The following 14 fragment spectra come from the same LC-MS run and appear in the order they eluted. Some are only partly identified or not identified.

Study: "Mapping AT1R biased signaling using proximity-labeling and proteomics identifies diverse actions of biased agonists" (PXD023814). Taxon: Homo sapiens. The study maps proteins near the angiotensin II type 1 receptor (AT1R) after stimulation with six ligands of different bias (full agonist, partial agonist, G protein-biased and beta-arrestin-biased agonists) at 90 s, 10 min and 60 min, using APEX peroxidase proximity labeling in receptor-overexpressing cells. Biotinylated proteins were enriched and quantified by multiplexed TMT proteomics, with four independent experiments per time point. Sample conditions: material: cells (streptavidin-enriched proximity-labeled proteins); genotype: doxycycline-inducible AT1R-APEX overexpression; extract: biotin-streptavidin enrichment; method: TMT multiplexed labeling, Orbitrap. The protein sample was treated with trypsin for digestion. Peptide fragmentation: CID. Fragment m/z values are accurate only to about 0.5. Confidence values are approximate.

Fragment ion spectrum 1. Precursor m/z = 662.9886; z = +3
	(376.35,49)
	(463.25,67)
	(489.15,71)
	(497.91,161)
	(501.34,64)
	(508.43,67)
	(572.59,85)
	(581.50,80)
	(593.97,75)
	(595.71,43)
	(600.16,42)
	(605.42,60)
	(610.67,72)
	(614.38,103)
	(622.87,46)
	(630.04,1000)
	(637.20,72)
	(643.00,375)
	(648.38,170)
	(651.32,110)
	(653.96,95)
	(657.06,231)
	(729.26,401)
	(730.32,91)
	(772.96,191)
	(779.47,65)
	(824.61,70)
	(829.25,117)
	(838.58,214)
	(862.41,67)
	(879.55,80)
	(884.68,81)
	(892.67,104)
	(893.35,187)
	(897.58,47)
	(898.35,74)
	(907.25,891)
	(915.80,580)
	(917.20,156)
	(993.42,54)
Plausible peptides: {"(tmt)-TVAIYSEQDTGQMHR plus a sodium ion in place of a proton (+21.982 Da), site not determined": 0.90}
Source protein: Pyruvate carboxylase, mitochondrial (PC, P11498) | Precursor neutral mass: 1985.944 Da
Peak assignments: {"630.04": "b9++", "907.25": "b14++", "729.26": "y6", "657.06": "precursor-H2O+++", "838.58": "b13++", "772.96": "b12++", "497.91": "y8++", "829.25": "y14++ or b13-H2O++", "614.38": "b4", "730.32": "y6 iso1", "779.47": "y13++", "501.34": "b3", "993.42": "b7"}

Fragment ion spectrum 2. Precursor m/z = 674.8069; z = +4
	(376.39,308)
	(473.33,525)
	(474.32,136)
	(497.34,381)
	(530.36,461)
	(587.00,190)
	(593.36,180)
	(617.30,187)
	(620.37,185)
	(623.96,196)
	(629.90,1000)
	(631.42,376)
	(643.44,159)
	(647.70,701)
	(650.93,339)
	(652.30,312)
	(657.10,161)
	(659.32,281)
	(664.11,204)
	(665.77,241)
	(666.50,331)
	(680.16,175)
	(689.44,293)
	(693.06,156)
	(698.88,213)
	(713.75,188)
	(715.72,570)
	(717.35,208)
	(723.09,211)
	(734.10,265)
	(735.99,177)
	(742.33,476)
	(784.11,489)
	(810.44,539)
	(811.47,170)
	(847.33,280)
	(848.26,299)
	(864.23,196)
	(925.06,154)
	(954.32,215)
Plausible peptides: no peptide assigned
Precursor neutral mass: 2695.198 Da

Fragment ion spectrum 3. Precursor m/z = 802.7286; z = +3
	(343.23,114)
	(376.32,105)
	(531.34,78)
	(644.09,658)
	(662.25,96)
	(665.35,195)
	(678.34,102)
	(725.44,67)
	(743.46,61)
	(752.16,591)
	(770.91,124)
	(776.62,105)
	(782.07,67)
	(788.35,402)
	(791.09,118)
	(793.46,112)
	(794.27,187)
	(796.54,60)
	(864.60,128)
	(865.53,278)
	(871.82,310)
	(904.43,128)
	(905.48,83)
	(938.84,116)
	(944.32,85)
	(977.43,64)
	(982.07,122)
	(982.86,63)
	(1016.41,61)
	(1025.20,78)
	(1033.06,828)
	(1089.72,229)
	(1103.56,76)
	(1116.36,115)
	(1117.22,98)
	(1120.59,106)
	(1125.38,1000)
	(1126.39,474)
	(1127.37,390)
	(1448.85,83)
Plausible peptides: not identified
Precursor neutral mass: 2405.164 Da

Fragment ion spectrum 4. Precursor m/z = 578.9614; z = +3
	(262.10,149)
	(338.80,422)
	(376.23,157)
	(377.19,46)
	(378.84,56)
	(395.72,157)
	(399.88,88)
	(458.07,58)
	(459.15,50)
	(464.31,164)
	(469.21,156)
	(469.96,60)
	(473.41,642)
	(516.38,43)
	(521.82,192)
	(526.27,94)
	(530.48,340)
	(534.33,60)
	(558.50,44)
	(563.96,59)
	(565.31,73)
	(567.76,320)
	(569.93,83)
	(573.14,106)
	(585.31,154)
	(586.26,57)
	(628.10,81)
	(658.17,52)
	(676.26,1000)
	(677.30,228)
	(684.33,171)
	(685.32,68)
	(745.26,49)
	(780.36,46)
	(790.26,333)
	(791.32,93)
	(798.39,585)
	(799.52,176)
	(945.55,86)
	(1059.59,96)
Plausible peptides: {"(tmt)-ILEVNFNPDC(cam)ER": 0.99}
Molecular formula: C72[13C]4H120N19[15N]O24S | Bonds covered: 5 of 11 | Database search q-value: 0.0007 | Source protein: Tubulin--tyrosine ligase-like protein 12 (TTLL12, Q14166) | Precursor neutral mass: 1733.862 Da | Stretches of unproven order: I1-E3, P8-R12
Peak assignments: {"676.26": "y5", "473.41": "b6++", "798.39": "b5", "338.80": "y5++", "530.48": "b7++", "790.26": "y6", "677.30": "y5 iso1", "799.52": "b5 iso1", "684.33": "b4", "464.31": "y3 or b6-H2O++", "395.72": "y6++", "469.21": "y7++", "585.31": "b3", "573.14": "precursor-H2O+++", "1059.59": "b7", "526.27": "y8++", "791.32": "y6 iso1", "399.88": "b5++", "945.55": "b6", "569.93": "b8-H2O++", "685.32": "b4 iso1", "586.26": "b3 iso1", "658.17": "y5-H2O", "780.36": "b5-H2O"}

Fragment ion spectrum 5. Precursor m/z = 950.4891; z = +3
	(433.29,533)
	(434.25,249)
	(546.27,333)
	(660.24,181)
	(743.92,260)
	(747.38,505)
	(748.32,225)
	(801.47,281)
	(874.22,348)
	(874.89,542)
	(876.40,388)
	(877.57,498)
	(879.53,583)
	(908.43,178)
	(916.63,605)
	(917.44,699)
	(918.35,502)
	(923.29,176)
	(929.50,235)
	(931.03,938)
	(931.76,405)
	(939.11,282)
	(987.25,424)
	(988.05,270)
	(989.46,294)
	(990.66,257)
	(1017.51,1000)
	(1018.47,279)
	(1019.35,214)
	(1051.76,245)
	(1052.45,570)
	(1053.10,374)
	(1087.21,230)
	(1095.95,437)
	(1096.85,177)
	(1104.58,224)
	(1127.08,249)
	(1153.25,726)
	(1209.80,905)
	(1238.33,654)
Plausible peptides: {"(tmt)-SHYADVDPENQNFLLESNLGK(tmt) selected as M+1": 0.40, "(tmt)-SHYADVDPEN(deam)QNFLLESNLGK(tmt)": 0.30, "(tmt)-SHYADVDPENQ(deam)NFLLESNLGK(tmt)": 0.10, "other": 0.20}
Precursor neutral mass: 2848.445 Da (M+1 peak)
Peak assignments (top candidate): {"1017.51": "b7", "916.63": "y14++", "433.29": "y2", "747.38": "y5", "987.25": "b15++", "876.40": "y6", "874.22": "b13++", "546.27": "y3", "989.46": "y7", "1018.47": "b7 iso1", "1051.76": "b16++", "748.32": "y5 iso1", "660.24": "a4 or y4"}

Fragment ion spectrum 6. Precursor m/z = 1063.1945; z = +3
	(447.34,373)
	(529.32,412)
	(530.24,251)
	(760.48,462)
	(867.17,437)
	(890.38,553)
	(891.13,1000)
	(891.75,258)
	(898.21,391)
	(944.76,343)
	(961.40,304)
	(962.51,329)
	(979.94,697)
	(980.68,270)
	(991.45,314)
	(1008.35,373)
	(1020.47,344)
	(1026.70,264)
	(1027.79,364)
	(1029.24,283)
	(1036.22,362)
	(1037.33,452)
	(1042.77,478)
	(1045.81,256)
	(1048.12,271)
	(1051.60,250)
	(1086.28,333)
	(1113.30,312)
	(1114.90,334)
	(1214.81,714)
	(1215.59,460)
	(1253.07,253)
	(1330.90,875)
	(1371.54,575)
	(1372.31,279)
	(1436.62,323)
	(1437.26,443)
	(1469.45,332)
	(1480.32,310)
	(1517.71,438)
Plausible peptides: {"(tmt)-SPDVGLYGVIPEC(cam)GETYHSDLAEAK(tmt) with a sodium ion in place of a proton (+21.982 Da) (unlocalised)": 0.40, "other": 0.60}
Precursor neutral mass: 3186.562 Da
Peak assignments: {"1214.81": "b20++", "979.94": "y15++", "1371.54": "b23++", "760.48": "y5", "529.32": "b3", "447.34": "y2", "1036.22": "y16++", "962.51": "y7", "1436.62": "y24++", "961.40": "b7"}

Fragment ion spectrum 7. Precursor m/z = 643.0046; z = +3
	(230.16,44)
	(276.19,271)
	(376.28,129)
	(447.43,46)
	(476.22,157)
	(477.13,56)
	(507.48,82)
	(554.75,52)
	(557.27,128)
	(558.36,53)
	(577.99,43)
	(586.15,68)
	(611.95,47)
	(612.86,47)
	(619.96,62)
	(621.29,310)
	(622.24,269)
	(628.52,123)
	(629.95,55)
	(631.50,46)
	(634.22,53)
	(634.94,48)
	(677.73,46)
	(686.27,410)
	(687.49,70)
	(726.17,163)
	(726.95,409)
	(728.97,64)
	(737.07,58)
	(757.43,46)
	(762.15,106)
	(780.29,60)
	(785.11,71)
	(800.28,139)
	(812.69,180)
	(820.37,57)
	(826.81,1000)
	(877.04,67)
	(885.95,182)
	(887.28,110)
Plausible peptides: {"(tmt)-VVEEAPSIFLDAETR and a sodium ion in place of a proton (+21.982 Da), position not fixed by the fragments": 0.90}
Source protein: Propionyl-CoA carboxylase alpha chain, mitochondrial (PCCA, P05165) | Precursor neutral mass: 1925.992 Da
Peak assignments: {"826.81": "b13++", "686.27": "b4 or y12++", "621.29": "y11++", "276.19": "y2", "726.17": "y6 or b11++", "476.22": "y4", "800.28": "y14++", "557.27": "b3", "762.15": "b12++", "877.04": "b14++", "477.13": "y4 iso1", "558.36": "b3 iso1", "757.43": "b5"}

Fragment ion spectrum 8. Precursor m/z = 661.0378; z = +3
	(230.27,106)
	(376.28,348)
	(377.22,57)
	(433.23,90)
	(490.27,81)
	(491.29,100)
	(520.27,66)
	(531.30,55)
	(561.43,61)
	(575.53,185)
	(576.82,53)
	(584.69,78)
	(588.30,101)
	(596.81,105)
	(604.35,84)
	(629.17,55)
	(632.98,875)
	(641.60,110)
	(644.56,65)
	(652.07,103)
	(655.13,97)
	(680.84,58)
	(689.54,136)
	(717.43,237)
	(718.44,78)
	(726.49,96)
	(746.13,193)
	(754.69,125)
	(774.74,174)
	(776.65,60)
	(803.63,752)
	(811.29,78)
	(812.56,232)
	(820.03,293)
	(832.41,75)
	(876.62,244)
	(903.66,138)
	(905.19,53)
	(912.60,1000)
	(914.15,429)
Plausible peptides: {"(tmt)-LSAQAQVAEDILDK(tmt) with a sodium ion in place of a proton (+21.982 Da); the site is not settled": 0.90}
Source protein: GTPase-activating protein and VPS9 domain-containing protein 1 (GAPVD1, Q14C86) | Precursor neutral mass: 1980.092 Da
Peak assignments: {"632.98": "b10++", "803.63": "b13++", "376.28": "y1", "820.03": "y13++", "717.43": "y4", "746.13": "b12++", "575.53": "b9++", "689.54": "b11++", "641.60": "y9++", "491.29": "y2", "655.13": "precursor-H2O+++", "604.35": "y3", "718.44": "y4 iso1", "832.41": "y5", "776.65": "y12++", "377.22": "y1 iso1", "629.17": "b4"}

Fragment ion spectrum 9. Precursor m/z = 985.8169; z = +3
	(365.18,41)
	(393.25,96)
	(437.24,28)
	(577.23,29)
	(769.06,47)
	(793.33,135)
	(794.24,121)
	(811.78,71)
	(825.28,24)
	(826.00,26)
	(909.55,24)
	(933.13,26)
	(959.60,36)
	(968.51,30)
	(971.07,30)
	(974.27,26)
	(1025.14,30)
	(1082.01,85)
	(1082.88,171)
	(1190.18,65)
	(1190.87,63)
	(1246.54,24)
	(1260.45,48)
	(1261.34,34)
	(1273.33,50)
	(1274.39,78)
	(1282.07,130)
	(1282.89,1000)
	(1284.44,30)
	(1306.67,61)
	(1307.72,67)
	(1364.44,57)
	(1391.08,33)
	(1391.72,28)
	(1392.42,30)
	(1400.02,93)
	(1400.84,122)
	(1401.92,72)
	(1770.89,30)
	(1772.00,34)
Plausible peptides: {"(tmt)-YPSPPMGSVSAPNLPTAEDNLEYVR, carrying a sodium ion in place of a proton (+21.982 Da) at an undetermined site": 0.40, "other": 0.60}
Precursor neutral mass: 2954.429 Da
Peak assignments: {"793.33": "y6", "1282.07": "y24++", "1400.84": "b12", "393.25": "b1", "1082.01": "b19++", "1401.92": "b12 iso1", "1190.18": "y22++", "1273.33": "y24-H2O++", "1260.45": "b22++", "365.18": "a1", "959.60": "b7", "1391.08": "b24++", "577.23": "b3", "437.24": "y3"}

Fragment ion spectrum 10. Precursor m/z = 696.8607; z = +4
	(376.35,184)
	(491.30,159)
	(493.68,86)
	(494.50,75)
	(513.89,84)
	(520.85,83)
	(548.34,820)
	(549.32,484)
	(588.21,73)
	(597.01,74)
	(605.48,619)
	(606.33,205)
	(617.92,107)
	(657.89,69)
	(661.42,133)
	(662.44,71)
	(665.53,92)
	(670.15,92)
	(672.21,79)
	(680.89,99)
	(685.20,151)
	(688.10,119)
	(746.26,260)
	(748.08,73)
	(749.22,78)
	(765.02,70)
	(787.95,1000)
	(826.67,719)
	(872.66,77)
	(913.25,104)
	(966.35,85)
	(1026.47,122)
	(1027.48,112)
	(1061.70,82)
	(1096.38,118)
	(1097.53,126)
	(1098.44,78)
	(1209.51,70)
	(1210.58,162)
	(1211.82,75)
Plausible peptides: {"(tmt)-EMYDDGVGLPFQSQPDLIGDK(tmt) selected as M+2": 0.85, "other": 0.15}
Molecular formula: C118[13C]8H194N26[15N]2O40S | Bonds covered: 8 of 20 | Source protein: Protein O-GlcNAcase (OGA, O60502) | Precursor neutral mass: 2783.414 Da (M+2 peak) | Stretches of unproven order: E1-V7, P10-F11, Q12-L17
Peak assignments: {"548.34": "y3", "605.48": "b9++", "376.35": "y1", "491.30": "y2", "661.42": "y4", "1097.53": "y8-NH3", "1096.38": "b8", "913.25": "y15-H2O++", "665.53": "y10++", "1061.70": "b17++", "1098.44": "y8-NH3 iso1", "872.66": "y14++", "662.44": "y4 iso1", "1209.51": "b9"}

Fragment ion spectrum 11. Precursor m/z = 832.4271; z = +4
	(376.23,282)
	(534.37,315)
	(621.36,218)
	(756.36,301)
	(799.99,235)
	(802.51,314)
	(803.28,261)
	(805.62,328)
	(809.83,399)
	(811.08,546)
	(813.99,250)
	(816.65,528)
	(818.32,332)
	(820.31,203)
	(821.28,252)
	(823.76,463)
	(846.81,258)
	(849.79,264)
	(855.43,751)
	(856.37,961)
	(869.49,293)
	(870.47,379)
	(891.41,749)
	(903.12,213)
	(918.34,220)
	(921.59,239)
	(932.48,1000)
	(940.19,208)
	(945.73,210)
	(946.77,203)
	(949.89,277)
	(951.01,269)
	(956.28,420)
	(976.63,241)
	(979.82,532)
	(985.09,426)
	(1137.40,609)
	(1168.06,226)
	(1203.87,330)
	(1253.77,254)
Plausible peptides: {"(tmt)-VGEAGLLSVDC(cam)SEAGPGALGLEAVSDSGTK(tmt) plus a sodium ion in place of a proton (+21.982 Da), site not determined": 0.40, "other": 0.60}
Precursor neutral mass: 3325.679 Da
Peak assignments: {"855.43": "y16++", "891.41": "y17++", "956.28": "b8", "534.37": "y3", "756.36": "b6", "869.49": "b7", "376.23": "y1", "1168.06": "b22++", "621.36": "y4"}

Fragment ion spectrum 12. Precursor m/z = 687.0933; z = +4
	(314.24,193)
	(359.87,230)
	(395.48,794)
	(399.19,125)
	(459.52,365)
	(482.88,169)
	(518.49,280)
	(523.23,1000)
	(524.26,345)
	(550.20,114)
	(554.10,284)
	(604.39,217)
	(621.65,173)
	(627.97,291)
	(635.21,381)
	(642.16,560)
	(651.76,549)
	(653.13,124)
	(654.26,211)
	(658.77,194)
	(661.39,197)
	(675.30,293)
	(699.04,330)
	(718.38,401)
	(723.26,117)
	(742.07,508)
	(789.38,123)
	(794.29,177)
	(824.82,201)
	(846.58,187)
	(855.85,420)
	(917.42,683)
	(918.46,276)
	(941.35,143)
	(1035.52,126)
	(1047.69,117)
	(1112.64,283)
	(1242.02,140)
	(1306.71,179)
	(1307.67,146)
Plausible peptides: {"(tmt)-C(cam)GTLGAQPDGEPAALAAAAAAEPPFY": 0.90}
Molecular formula: C119[13C]4H186N29[15N]O39S | Bonds covered: 9 of 25 | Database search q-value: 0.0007 | Source protein: Insulin receptor substrate 4 (IRS4, O14654) | Precursor neutral mass: 2744.344 Da | Stretches of unproven order: C1-L4, P8-A18, P23-Y26
Peak assignments: {"523.23": "y4", "395.48": "b6++", "917.42": "b7", "718.38": "b5", "524.26": "y4 iso1", "918.46": "b7 iso1", "359.87": "b5++", "661.39": "b4", "794.29": "y7", "941.35": "b18++", "789.38": "b6", "1047.69": "b21++", "723.26": "y6"}

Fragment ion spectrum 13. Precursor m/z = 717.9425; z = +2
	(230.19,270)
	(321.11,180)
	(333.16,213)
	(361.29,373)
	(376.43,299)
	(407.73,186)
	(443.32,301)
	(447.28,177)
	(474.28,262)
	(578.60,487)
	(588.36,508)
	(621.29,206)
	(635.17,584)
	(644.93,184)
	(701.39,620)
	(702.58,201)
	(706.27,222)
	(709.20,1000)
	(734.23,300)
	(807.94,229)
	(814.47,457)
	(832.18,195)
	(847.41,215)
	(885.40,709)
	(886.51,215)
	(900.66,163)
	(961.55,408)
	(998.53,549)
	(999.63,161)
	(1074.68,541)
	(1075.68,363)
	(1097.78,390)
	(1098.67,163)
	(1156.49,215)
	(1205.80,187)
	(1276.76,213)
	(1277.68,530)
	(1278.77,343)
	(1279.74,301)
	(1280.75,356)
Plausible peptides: {"(tmt)-MLNILALVYR": 0.99}
Molecular formula: C64[13C]4H116N15[15N]O15S | Bonds covered: 8 of 9 | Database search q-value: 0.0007 | Precursor neutral mass: 1433.870 Da | Stretches of unproven order: Y9-R10
Peak assignments: {"709.20": "precursor-H2O++", "885.40": "b6", "701.39": "b4", "998.53": "b7", "1074.68": "y9", "588.36": "b3", "814.47": "b5", "961.55": "y8", "1097.78": "b8", "361.29": "b1", "1075.68": "y9 iso1", "734.23": "y6", "474.28": "b2", "847.41": "y7", "886.51": "b6 iso1", "333.16": "a1", "621.29": "y5", "702.58": "b4 iso1", "321.11": "y2-NH3", "1098.67": "b8 iso1", "999.63": "b7 iso1"}

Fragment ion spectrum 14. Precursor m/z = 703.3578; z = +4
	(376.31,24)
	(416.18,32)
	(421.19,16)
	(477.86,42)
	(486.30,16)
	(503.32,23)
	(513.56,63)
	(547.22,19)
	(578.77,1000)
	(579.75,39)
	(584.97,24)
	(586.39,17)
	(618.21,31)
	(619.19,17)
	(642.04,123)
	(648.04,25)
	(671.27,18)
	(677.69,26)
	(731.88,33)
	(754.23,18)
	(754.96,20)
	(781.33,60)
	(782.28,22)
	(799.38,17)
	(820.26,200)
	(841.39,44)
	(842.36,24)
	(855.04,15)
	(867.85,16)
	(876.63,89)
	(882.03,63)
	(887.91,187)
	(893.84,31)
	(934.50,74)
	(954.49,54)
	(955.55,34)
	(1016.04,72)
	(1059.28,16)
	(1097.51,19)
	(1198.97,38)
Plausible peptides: {"(tmt)-VEQIAAIAQELNELDYYDSPSVN": 0.90}
Molecular formula: C121[13C]4H193N28[15N]O44 | Bonds covered: 8 of 22 | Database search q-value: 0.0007 | Source protein: Alpha-actinin-1 (ACTN1, P12814) | Precursor neutral mass: 2809.402 Da | Stretches of unproven order: V1-A6, A8-E10, L11-L14, D15-Y16, P20-N23
Peak assignments: {"820.26": "b13++ or y14-H2O++", "642.04": "b10++", "876.63": "b14++", "781.33": "y7", "954.49": "b7", "841.39": "b6", "955.55": "b7 iso1", "416.18": "y4", "618.21": "y6", "842.36": "b6 iso1", "503.32": "y5", "782.28": "y7 iso1", "619.19": "y6 iso1"}